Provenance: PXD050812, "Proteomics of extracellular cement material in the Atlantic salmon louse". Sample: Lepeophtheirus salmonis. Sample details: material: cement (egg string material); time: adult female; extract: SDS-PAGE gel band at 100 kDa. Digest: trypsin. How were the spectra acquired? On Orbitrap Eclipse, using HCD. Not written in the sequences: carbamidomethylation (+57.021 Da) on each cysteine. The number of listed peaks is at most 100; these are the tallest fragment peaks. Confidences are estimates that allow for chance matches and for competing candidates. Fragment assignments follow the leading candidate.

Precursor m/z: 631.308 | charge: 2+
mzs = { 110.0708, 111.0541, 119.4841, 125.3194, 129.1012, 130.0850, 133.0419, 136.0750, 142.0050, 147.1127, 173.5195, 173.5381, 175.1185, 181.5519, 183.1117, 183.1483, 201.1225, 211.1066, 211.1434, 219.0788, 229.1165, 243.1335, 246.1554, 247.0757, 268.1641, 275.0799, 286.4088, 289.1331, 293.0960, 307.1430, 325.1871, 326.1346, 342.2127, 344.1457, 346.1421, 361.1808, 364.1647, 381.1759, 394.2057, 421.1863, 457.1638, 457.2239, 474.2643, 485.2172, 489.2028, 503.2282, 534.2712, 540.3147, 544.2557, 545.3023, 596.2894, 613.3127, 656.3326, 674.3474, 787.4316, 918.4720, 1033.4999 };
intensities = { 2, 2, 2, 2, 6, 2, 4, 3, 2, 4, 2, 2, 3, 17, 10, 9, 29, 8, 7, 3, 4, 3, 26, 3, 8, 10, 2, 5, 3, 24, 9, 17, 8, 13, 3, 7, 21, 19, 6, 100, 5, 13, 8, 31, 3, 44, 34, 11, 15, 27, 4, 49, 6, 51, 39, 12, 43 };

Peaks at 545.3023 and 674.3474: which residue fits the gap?
The spacing comes out at 129.0451. That corresponds to glutamate (E), residue mass 129.0426.

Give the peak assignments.
y1 (175.1185), y2 (246.1554), y3 (361.1808), y4 (474.2643), y5 (545.3023), y6 (674.3474), y7 (787.4316), y8 (918.4720), y9 (1033.4999), b2 (229.1165), b3 (344.1457), y6-H2O (656.3326), b2-H2O (211.1066), b3-H2O (326.1346), a2 (201.1225), int. VDM (346.1421), int. DMLE (489.2028)

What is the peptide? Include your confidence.
EVDMLEALDAR
Reliability: 99%

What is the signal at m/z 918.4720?
m/z 918.4720, ion y8, the last 8 residues (MLEALDAR), charge 1+.

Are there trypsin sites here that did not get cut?
Zero missed sites.